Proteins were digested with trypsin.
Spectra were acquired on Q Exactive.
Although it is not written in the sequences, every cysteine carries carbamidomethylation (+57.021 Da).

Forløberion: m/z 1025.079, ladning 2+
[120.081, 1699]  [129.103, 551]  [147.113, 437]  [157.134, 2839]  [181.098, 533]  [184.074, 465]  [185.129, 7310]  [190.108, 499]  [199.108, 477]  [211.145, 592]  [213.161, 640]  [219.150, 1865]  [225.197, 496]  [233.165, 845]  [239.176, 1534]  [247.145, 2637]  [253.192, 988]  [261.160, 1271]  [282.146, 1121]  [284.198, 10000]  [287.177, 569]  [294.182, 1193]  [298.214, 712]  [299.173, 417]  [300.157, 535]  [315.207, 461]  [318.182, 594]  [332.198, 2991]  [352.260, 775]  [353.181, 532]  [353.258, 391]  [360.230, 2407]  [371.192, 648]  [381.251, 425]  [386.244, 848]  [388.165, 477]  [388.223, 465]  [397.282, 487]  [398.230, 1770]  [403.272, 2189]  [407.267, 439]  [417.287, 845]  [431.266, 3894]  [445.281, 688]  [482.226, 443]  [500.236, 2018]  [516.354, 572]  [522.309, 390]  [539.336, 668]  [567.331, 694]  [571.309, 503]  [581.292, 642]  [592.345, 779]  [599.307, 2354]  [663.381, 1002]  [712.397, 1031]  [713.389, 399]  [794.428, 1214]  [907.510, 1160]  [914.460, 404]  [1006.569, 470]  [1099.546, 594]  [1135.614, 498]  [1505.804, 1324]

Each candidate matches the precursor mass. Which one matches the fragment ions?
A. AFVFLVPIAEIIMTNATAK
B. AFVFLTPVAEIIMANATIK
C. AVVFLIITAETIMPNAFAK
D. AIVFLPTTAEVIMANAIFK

D; AIVFLPTTAEVIMANAIFK.

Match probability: 99%
Peaks accounted for:
147.113: y1
294.182: y2
407.267: y3
592.345: y5
663.381: y6
794.428: y7
907.510: y8
1006.569: y9
1135.614: y10
1505.804: y14
185.129: b2
284.198: b3
431.266: b4
129.103: y1-H2O
157.134: a2
403.272: a4
181.098: internal PT-H2O
199.108: internal PT
211.145: internal LP
213.161: internal IV
219.150: internal VF-CO
233.165: internal FL-CO
247.145: internal VF
261.160: internal FL
282.146: internal PTT-H2O
299.173: internal NAI
300.157: internal PTT
332.198: internal AIF
360.230: internal IVF
371.192: internal PTTA
388.165: internal MANA
500.236: internal PTTAE
599.307: internal PTTAEV
120.081: imm(F)